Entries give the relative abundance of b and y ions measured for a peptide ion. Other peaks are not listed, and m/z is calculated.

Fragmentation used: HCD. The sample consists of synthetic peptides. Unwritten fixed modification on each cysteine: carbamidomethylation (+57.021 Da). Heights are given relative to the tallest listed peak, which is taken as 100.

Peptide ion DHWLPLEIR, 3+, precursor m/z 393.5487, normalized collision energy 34
175.1190: 100 [y1]
253.0931: 59 [b2]
288.2030: 62 [y2]
314.1949: 12 [y5^2]
417.2456: 67 [y3]
439.1725: 83 [b3]
530.3297: 35 [y4]
552.2565: 47 [b4]
627.3824: 18 [y5]
649.3093: 3 [b5]

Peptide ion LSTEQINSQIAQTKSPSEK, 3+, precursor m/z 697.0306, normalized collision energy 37
147.1128: 22 [y1]
201.1234: 32 [b2]
276.1554: 14 [y2]
302.1711: 4 [b3]
363.1874: 13 [y3]
388.7111: 2 [y7^2]
431.2137: 5 [b4]
460.2402: 100 [y4]
488.2589: 10 [y9^2]
544.8010: 8 [y10^2]
547.2722: 77 [y5]
559.2722: 11 [b5]
608.8303: 6 [y11^2]
652.3463: 18 [y12^2]
672.3563: 5 [b6]
675.3672: 29 [y6]
709.3677: 31 [y13^2]
765.9097: 16 [y14^2]
776.4149: 48 [y7]
786.3992: 3 [b7]
829.9390: 5 [y15^2]
873.4312: 2 [b8]
894.4603: 2 [y16^2]
904.4734: 26 [y8]
975.5106: 81 [y9]
988.5002: 4 [y18^2]
1001.4898: 1 [b9]
1088.5946: 32 [y10]
1216.6532: 8 [y11]
1303.6852: 15 [y12]
1417.7281: 16 [y13]
1530.8123: 3 [y14]

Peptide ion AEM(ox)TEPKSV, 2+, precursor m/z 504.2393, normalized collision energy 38
118.0863: 10 [y1]
201.0870: 39 [b2]
205.1183: 20 [y2]
333.2133: 16 [y3]
348.1224: 10 [b3]
404.1995: 1 [y7^2]
430.2660: 100 [y4]
449.1701: 2 [b4]
559.3086: 5 [y5]
578.2126: 1 [b5]
660.3563: 9 [y6]
807.3917: 7 [y7]
936.4343: 1 [y8]

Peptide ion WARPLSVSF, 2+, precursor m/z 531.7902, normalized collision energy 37
166.0863: 100 [y1]
253.1183: 34 [y2]
414.2248: 11 [b3]
624.3616: 5 [b5]
711.3937: 30 [b6]
810.4621: 18 [b7]
897.4941: 9 [b8]

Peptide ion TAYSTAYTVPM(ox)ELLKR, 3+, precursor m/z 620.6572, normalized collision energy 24
173.0921: 25 [b2]
175.1190: 1 [y1]
336.1554: 8 [b3]
423.1874: 5 [b4]
451.7600: 11 [y7^2]
501.2943: 2 [y8^2]
524.2351: 1 [b5]
551.8181: 8 [y9^2]
595.2722: 1 [b6]
633.3497: 18 [y10^2]
668.8683: 18 [y11^2]
719.3922: 24 [y12^2]
762.9081: 56 [y13^2]
844.4398: 100 [y14^2]
879.9584: 8 [y15^2]
902.5128: 24 [y7]
1001.5812: 2 [y8]
1102.6289: 4 [y9]
1265.6923: 1 [y10]

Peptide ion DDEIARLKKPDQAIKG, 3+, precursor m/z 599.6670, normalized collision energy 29
204.1343: 55 [y2]
231.0612: 18 [b2]
360.1038: 30 [b3]
364.7005: 32 [y7^2]
428.7480: 12 [y8^2]
471.2562: 7 [b8^2]
516.3140: 9 [y5]
535.3036: 49 [b9^2]
631.3409: 7 [y6]
641.3435: 14 [b11^2]
662.9066: 17 [y12^2]
705.3728: 7 [b12^2]
719.4487: 14 [y13^2]
728.3937: 41 [y7]
740.8914: 32 [b13^2]
783.9699: 15 [y14^2]
797.4334: 100 [b14^2]
856.4887: 7 [y8]
941.5051: 29 [b8]
1069.6000: 9 [b9]

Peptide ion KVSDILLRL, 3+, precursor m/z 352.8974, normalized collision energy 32
132.1019: 1 [y1]
228.1707: 6 [b2]
257.6892: 1 [y4^2]
288.2030: 50 [y2]
315.2027: 6 [b3]
401.2871: 100 [y3]
430.2296: 36 [b4]
514.3712: 42 [y4]
543.3137: 11 [b5]

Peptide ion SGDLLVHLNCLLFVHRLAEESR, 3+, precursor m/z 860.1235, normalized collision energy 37
145.0608: 8 [b2]
175.1190: 29 [y1]
260.0877: 100 [b3]
262.1510: 45 [y2]
373.1718: 49 [b4]
391.1936: 13 [y3]
486.2558: 25 [b5]
499.2623: 5 [y8^2]
585.3243: 6 [b6]
591.2733: 8 [y5]
622.3307: 6 [y10^2]
704.3574: 11 [y6]
722.3832: 10 [b7]
815.4301: 10 [y13^2]
860.4584: 56 [y7]
872.4516: 48 [y14^2]
928.9936: 57 [y15^2]
997.5174: 91 [y8]
997.5231: 91 [y16^2]
1047.0573: 36 [y17^2]
1103.5994: 11 [y18^2]

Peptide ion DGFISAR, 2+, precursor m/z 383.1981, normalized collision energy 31
173.0557: 11 [b2]
175.1190: 25 [y1]
223.6397: 1 [y4^2]
246.1561: 7 [y2]
297.1739: 1 [y5^2]
320.1241: 7 [b3]
333.1881: 100 [y3]
446.2722: 89 [y4]
593.3406: 21 [y5]
650.3621: 12 [y6]